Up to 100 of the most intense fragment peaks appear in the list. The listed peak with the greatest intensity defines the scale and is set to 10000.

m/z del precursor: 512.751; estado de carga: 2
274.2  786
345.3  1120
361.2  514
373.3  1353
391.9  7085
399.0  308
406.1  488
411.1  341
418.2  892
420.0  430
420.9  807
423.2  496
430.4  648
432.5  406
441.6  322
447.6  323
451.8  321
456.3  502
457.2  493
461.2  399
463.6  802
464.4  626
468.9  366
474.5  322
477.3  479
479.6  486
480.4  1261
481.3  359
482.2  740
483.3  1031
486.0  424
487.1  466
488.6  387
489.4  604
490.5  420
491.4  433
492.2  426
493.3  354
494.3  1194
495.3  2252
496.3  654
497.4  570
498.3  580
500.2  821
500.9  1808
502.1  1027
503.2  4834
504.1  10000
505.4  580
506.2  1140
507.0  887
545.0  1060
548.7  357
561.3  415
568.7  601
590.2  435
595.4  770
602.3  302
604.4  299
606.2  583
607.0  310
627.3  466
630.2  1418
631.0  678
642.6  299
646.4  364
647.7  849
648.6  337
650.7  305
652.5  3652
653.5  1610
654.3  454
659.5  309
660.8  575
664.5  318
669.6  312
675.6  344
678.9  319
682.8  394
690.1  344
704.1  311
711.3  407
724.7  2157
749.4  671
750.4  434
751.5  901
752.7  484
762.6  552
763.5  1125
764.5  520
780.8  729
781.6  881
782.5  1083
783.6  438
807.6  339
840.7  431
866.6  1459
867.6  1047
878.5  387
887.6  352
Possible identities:
  ASDVGYAVDK [confident]
Mods: none
Chemical formula: C44H69N11O17
Bond coverage: 8 of 9
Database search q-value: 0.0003
Protein match: S5 DRBM domain-containing protein (SELMODRAFT_404176, D8QUH9)
Protein positions: 73-82
Taxon: Selaginella moellendorffii
Order not fixed by the main ion series: A1-S2
Labelled peaks: prec-H2O 2+ 504.1; y6 652.5; y6 isotope 653.5; y8 866.6; b4 373.3; b8 763.5; a4 345.3; y8 isotope 867.6; y7 751.5; b3 274.2; b5 430.4; b8 isotope 764.5; y4 432.5; b9 878.5; b7-H2O 646.4; b7 664.5

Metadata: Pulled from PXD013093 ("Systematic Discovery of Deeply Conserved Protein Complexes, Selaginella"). The material is from Selaginella moellendorffii. Sample conditions: run type: fraction series; material: green tissue; extract: native protein extract, size exclusion chromatography; fraction: SEC fraction 06. The proteins underwent trypsin digestion. The peptides were measured on Orbitrap Fusion Lumos. Fragment tolerance: 0.5 m/z.